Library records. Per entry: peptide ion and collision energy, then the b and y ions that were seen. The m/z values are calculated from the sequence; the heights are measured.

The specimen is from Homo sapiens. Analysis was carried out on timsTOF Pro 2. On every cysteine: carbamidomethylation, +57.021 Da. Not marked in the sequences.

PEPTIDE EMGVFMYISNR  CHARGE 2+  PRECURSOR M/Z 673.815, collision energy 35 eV
261.090 / 428 = b2; 318.112 / 380 = b3; 489.278 / 190 = y4; 652.341 / 809 = y5; 783.382 / 999 = y6;
930.450 / 729 = y7

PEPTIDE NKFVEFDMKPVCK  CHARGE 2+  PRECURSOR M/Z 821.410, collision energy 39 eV
243.145 / 230 = b2; 307.143 / 480 = y2; 390.214 / 539 = b3; 406.212 / 450 = y3; 489.282 / 450 = b4;
503.265 / 999 = y4; 618.325 / 280 = b5; 631.360 / 120 = y5; 762.400 / 370 = y6; 765.393 / 290 = b6;
877.427 / 100 = y7; 880.420 / 230 = b7; 1011.460 / 110 = b8; 1024.495 / 110 = y8; 1139.555 / 260 = b9;
1153.538 / 280 = y9; 1236.608 / 220 = b10; 1252.606 / 100 = y10; 1399.675 / 390 = y11; 1495.707 / 759 = b12

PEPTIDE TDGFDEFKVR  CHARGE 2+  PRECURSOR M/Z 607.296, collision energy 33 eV
217.082 / 209 = b2; 274.103 / 194 = b3; 402.282 / 999 = y3; 421.172 / 93 = b4; 549.351 / 116 = y4;
665.241 / 651 = b6; 678.393 / 596 = y5; 793.420 / 813 = y6; 940.489 / 201 = y7; 997.510 / 310 = y8;
1112.537 / 209 = y9

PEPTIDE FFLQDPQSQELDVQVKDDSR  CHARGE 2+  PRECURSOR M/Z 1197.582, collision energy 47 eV
408.228 / 204 = b3; 536.287 / 407 = b4; 651.314 / 204 = b5; 719.368 / 185 = y6; 847.427 / 999 = y7

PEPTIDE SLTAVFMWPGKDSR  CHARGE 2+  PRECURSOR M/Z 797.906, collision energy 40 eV
262.151 / 266 = y2; 302.171 / 340 = b3; 373.208 / 385 = b4; 377.178 / 127 = y3; 472.277 / 102 = b5;
562.294 / 106 = y5; 619.345 / 98 = b6; 659.347 / 999 = y6; 750.385 / 41 = b7; 845.426 / 225 = y7;
976.467 / 311 = y8; 1123.535 / 413 = y9; 1222.604 / 119 = y10; 1293.641 / 143 = y11; 1333.661 / 41 = b12;
1394.688 / 369 = y12